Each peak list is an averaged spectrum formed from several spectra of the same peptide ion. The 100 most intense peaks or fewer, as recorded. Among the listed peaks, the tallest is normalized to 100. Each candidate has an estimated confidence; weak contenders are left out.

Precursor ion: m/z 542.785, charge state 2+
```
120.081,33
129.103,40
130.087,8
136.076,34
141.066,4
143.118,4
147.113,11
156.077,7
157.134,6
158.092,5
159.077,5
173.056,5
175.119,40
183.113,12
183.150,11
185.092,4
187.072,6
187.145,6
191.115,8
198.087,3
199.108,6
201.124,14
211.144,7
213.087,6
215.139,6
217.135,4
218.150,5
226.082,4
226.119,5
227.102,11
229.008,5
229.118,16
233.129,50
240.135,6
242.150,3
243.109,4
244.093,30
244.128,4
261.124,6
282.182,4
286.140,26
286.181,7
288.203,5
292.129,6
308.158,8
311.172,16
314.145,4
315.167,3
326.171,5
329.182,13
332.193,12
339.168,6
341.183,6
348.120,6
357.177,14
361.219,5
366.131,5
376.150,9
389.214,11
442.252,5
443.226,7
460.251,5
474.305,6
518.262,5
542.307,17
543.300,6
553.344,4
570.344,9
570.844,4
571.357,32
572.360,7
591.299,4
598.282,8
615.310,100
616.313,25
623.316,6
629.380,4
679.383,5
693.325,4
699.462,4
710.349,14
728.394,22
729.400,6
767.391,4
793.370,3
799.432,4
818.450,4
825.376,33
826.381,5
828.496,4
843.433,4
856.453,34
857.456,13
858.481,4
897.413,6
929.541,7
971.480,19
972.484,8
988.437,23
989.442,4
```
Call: LDGALPEVDR - secure, 99%
Matched intensity: 40%; Order taken from the database: V8-D9
Peak assignments:
615.310 → y5
175.119 → y1
856.453 → y8
244.093 → DGA internal
286.140 → b3
616.313 → y5 isotope
728.394 → y6
971.480 → y9
229.118 → b2
357.177 → b4
201.124 → a2
857.456 → y8 isotope
329.182 → a4
389.214 → y3
308.158 → y5++
598.282 → y5-NH3
972.484 → y9 isotope
729.400 → y6 isotope
339.168 → b4-H2O
158.092 → y1-NH3
518.262 → y4
326.171 → PEV internal
799.432 → y7
282.182 → ALP internal
242.150 → GAL internal

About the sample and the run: The specimen is from Escherichia coli. Fragmentation method: HCD.